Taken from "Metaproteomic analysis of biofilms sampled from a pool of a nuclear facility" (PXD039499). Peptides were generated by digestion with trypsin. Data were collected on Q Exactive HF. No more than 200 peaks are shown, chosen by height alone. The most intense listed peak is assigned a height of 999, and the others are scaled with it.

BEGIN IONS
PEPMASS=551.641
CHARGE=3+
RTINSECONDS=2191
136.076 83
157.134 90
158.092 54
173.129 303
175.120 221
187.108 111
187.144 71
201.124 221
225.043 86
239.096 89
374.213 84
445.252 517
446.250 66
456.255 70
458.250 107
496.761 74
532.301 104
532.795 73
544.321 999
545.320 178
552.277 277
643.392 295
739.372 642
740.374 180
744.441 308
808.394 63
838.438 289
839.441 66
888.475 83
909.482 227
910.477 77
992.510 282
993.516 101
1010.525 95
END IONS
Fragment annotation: 157.134 [a2] | 158.092 [y1-NH3] | 173.129 [internal TV-CO] | 175.120 [y1] | 201.124 [internal TV] | 374.213 [y3] | 445.252 [y4] | 456.255 [b4] | 496.761 [b10-H2O²⁺] | 544.321 [y5] | 545.320 [y5 isotope] | 643.392 [y6] | 739.372 [b7] | 740.374 [b7 isotope] | 744.441 [y7] | 838.438 [b8] | 839.441 [b8 isotope] | 909.482 [b9] | 910.477 [b9 isotope] | 992.510 [b10-H2O] | 993.516 [b10-H2O isotope] | 1010.525 [b10]
Candidates:
1. LADRPADVATVVAQAR | 99%
Formula: C70H121N23O23
Calculated mass: 1651.9006 Da
Intensity explained: 82%
Bonds covered: 9 of 15
Measured neutral mass: 1651.901 Da